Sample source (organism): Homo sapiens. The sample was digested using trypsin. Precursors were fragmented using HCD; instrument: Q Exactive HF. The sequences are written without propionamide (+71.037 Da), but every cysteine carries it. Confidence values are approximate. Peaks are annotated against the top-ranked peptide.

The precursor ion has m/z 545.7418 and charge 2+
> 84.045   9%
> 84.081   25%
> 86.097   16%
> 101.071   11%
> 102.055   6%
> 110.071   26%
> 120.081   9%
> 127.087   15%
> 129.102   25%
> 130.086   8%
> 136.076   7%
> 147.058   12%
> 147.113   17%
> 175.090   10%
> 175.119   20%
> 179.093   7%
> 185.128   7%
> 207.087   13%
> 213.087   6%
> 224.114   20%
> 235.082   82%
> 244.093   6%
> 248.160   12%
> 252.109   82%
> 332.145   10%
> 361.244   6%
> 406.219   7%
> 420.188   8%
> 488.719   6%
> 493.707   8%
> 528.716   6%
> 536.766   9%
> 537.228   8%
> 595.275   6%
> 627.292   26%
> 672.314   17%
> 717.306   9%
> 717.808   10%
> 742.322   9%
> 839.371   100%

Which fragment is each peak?
110.071,Imm-H
136.076,Imm-Y
175.119,y1
213.087,internal-PD
224.114,a2
235.082,b2-NH3
252.109,b2
420.188,y7++
488.719,y8++
537.228,precursor-NH3++
627.292,y5
742.322,y6
839.371,y7

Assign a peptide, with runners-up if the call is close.
  NHPDMYSAR (high)